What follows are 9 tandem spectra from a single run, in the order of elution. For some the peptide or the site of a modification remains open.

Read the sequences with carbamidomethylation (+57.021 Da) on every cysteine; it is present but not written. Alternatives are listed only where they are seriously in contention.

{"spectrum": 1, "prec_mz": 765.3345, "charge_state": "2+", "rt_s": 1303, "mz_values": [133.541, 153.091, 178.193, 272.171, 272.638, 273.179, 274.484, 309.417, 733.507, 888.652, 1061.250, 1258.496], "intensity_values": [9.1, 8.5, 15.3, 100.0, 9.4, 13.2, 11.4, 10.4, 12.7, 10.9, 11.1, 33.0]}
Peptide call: MSAFDMSHGFFPR
Assignment confidence: 60%
Peak annotations:
- 272.171: y2
- 1258.496: b11

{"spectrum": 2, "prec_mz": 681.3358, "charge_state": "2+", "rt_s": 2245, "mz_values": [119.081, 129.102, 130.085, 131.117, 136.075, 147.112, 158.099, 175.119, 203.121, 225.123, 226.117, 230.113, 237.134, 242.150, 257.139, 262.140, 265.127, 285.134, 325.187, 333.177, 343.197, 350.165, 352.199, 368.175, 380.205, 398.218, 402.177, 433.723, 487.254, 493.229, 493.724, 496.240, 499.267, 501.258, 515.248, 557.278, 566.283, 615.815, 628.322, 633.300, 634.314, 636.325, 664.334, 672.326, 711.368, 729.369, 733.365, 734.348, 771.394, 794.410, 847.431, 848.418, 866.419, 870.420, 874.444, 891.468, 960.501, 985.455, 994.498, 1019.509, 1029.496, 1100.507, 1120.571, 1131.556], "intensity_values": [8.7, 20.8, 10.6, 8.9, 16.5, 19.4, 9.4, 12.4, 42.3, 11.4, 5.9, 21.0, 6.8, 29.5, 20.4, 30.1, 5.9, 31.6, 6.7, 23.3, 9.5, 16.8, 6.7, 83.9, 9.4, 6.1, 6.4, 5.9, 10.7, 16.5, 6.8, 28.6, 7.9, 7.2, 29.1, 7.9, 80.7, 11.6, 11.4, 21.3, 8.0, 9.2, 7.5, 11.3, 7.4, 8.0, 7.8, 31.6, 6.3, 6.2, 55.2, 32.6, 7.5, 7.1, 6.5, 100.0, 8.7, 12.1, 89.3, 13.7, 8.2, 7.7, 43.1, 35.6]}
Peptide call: MVHFLTHYADK
Assignment confidence: 99%
Peak annotations:
- 129.102: y1-H2O
- 130.085: y1-NH3
- 136.075: Imm-Y
- 147.112: y1
- 203.121: a2
- 237.134: int VH
- 257.139: int HF-CO
- 262.140: y2
- 285.134: int HF
- 333.177: y3
- 350.165: b3-H2O
- 352.199: int LTH
- 368.175: b3
- 398.218: int HFL
- 402.177: int THY
- 433.723: b7²⁺
- 496.240: y4
- 499.267: int HFLT
- 515.248: b4
- 557.278: y9-H2O²⁺
- 566.283: y9²⁺
- 615.815: y10²⁺
- 628.322: b5
- 633.300: y5
- 672.326: precursor-H2O²⁺
- 711.368: b6-H2O
- 729.369: b6
- 734.348: y6
- 847.431: y7
- 848.418: b7-H2O
- 994.498: y8
- 1029.496: b8
- 1131.556: y9
Looks chimeric with: IQTQPGYANTLR/2 at m/z 681.36, with y1 175.119, b2 242.150, b3 343.197, y7 794.410, y8 891.468, y10 1120.571

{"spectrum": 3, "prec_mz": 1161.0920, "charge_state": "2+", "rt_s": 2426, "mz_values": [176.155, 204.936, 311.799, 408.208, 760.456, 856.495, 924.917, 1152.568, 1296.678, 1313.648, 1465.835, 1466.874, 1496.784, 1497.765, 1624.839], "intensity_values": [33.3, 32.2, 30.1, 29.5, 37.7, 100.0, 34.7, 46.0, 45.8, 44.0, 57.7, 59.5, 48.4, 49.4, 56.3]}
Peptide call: LMTHVDKAEGTTYRDELLTK
Assignment confidence: 60%
Peak annotations:
- 856.495: y7-H2O
- 1152.568: precursor-NH3²⁺
- 1296.678: y11
- 1496.784: y13
- 1624.839: y14

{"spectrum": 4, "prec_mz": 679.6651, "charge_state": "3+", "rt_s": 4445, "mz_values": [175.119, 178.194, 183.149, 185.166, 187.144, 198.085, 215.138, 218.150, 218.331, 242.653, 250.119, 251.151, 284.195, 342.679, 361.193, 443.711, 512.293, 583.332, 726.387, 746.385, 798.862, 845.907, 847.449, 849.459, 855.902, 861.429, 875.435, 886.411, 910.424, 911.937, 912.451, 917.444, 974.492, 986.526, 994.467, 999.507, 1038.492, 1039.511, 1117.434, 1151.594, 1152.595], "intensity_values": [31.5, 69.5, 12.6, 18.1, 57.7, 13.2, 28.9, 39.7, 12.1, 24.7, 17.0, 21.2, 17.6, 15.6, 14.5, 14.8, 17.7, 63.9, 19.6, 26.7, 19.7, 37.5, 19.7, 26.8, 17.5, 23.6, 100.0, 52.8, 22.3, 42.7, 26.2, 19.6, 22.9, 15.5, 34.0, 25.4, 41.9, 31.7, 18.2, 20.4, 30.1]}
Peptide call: RQNIAYEYLCHLEEAK
Assignment confidence: 99%
Peak annotations:
- 218.150: y2
- 251.151: int HL
- 443.711: y7²⁺
- 512.293: b4
- 583.332: b5
- 726.387: y6
- 746.385: b6
- 845.907: b13²⁺
- 875.435: b7
- 886.411: y7
- 910.424: b14²⁺
- 999.507: y8
- 1038.492: b8
- 1151.594: b9

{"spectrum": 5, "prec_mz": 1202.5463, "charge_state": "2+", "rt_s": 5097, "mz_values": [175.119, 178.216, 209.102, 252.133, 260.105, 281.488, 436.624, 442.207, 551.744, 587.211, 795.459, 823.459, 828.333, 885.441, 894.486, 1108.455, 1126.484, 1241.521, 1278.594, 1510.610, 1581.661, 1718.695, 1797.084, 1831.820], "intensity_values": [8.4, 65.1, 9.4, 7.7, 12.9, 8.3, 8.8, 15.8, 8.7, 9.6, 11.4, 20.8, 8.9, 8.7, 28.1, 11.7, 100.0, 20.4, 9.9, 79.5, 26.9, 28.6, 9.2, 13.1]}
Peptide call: VCISILHAPGDDPMGYESSAER
Assignment confidence: 90%
Peak annotations:
- 175.119: y1
- 209.102: int HA
- 260.105: b2
- 442.207: b4-H2O
- 795.459: a7
- 823.459: b7
- 894.486: b8
- 1108.455: y10-H2O
- 1126.484: y10
- 1241.521: y11
- 1278.594: b12
- 1510.610: y14
- 1581.661: y15
- 1718.695: y16
- 1831.820: y17

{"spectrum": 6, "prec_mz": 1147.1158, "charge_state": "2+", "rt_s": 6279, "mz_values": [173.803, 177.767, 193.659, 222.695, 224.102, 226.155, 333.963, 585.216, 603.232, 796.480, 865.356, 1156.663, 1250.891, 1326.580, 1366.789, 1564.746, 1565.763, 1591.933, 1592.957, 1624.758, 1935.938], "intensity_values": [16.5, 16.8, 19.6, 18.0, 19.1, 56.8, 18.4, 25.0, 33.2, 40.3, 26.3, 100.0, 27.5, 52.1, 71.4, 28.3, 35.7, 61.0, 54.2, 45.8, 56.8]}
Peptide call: DVEGDSVPKPLPPALSVISSASK
Assignment confidence: 60%
Peak annotations:
- 226.155: int PK
- 585.216: b6-H2O
- 603.232: b6
- 796.480: y16²⁺
- 1156.663: y12
- 1366.789: y14
- 1591.933: y16

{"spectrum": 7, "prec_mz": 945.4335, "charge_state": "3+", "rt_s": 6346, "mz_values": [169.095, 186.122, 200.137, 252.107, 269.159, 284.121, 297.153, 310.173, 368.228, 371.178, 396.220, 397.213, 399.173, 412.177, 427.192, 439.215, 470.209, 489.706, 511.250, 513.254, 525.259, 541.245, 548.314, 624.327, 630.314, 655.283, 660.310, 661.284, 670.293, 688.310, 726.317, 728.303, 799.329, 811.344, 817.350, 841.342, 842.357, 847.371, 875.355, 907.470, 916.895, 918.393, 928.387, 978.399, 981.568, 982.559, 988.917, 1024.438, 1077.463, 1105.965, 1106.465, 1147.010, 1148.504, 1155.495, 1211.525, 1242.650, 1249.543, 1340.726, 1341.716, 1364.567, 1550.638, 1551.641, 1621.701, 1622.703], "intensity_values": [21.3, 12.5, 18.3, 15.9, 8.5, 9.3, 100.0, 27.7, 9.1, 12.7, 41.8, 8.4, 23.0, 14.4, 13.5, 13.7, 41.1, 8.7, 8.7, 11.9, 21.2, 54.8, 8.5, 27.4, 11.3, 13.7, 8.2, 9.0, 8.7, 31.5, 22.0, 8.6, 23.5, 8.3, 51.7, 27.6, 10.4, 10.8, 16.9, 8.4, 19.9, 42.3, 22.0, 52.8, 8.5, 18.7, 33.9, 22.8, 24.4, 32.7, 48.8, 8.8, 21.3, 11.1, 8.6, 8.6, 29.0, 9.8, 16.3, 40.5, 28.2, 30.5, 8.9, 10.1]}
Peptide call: LDPAQVYASGPNAWDTAVHDASEEYK
Assignment confidence: 99%
Peak annotations:
- 284.121: int DPA
- 297.153: int PAQ
- 310.173: y2
- 396.220: int PAQV
- 412.177: y7-H2O²⁺
- 439.215: y3
- 489.706: y8²⁺
- 525.259: b5
- 624.327: b6
- 630.314: int PAQVYA
- 655.283: y5
- 726.317: y6
- 811.344: y14²⁺
- 841.342: y7
- 916.895: y16²⁺
- 978.399: y8
- 988.917: y18²⁺
- 1024.438: y19²⁺
- 1077.463: y9
- 1105.965: y20²⁺
- 1106.465: y20²⁺ iso1
- 1148.504: y10
- 1155.495: y21²⁺
- 1249.543: y11
- 1364.567: y12
- 1550.638: y13
- 1551.641: y13 iso1
- 1621.701: y14
- 1622.703: y14 iso1

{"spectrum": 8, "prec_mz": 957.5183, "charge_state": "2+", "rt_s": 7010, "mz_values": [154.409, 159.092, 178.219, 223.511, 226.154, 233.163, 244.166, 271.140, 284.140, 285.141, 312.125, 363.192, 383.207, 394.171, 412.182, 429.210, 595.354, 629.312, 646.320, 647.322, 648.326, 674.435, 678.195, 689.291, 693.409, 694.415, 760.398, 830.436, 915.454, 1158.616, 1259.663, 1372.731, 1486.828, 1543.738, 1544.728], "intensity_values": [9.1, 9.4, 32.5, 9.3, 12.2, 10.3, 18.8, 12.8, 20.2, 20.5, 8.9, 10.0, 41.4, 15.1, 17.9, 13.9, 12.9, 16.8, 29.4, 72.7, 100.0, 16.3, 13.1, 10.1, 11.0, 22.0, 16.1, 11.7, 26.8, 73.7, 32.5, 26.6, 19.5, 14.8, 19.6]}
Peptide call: SANGVILTPGNTDGFLLPK
Assignment confidence: 90%
Peak annotations:
- 226.154: y2-H2O
- 244.166: y2
- 271.140: int NGV
- 412.182: b5-NH3
- 429.210: b5
- 1158.616: y11
- 1259.663: y12

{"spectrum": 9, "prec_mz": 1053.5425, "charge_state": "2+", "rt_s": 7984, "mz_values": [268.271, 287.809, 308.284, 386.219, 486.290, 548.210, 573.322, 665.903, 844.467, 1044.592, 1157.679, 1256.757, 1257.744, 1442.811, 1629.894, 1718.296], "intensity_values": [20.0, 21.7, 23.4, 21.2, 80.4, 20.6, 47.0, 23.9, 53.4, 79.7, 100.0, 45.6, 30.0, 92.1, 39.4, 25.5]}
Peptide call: SSSSESVDAVLSLSALSPEIK
Assignment confidence: 90%
Peak annotations:
- 486.290: y4
- 573.322: y5
- 844.467: y8
- 1044.592: y10
- 1157.679: y11
- 1256.757: y12
- 1442.811: y14

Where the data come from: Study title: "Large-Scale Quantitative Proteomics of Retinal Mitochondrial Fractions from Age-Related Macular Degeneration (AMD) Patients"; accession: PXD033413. Source species: Homo sapiens. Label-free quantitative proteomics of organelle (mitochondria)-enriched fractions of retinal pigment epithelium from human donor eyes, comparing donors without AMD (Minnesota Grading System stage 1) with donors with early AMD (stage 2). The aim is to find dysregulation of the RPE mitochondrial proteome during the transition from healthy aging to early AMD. Conditions of this sample: material: retinal pigment epithelium, organelle-enriched fraction; clinical group: early AMD (Minnesota Grading System stage 2). Peptides were generated by digestion with trypsin. Instrument | Orbitrap Fusion Lumos.